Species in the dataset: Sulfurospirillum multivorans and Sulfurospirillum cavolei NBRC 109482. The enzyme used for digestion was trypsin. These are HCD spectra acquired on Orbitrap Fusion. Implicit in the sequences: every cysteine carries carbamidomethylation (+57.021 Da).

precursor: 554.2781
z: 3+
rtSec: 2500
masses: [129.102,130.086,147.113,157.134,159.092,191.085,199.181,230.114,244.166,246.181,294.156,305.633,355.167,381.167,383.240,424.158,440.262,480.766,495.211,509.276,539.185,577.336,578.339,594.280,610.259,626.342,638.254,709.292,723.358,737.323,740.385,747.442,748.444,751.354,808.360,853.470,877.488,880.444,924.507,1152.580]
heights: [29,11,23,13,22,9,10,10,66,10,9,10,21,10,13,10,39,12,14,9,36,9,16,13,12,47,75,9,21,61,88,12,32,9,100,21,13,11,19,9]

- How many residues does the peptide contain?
  Number of residues: 15.

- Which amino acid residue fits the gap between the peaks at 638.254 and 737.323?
  gap=99.069; residue=valine (V); residue mass=99.068

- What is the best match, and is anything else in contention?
  DGNHDVVAINWGHVK
Confidence in the match: 0.99

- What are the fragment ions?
  y1-H2O at 129.10 | y1-NH3 at 130.09 | y1 at 147.11 | imm. W at 159.09 | y2 at 246.18 | int(GHV) at 294.16 | int(WGH) at 381.17 | y3 at 383.24 | b4 at 424.16 | y4 at 440.26 | int(NWGH) at 495.21 | b5 at 539.19 | a6 at 610.26 | y5 at 626.34 | b6 at 638.25 | y6-NH3 at 723.36 | b7 at 737.32 | y6 at 740.39 | b8 at 808.36 | y7 at 853.47 | y8 at 924.51

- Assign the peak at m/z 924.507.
  The ion at m/z 924.507 is y8, corresponding to the last 8 residues (AINWGHVK), charge 1+.

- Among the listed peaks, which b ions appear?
  b4, b5, b6, b7 and b8.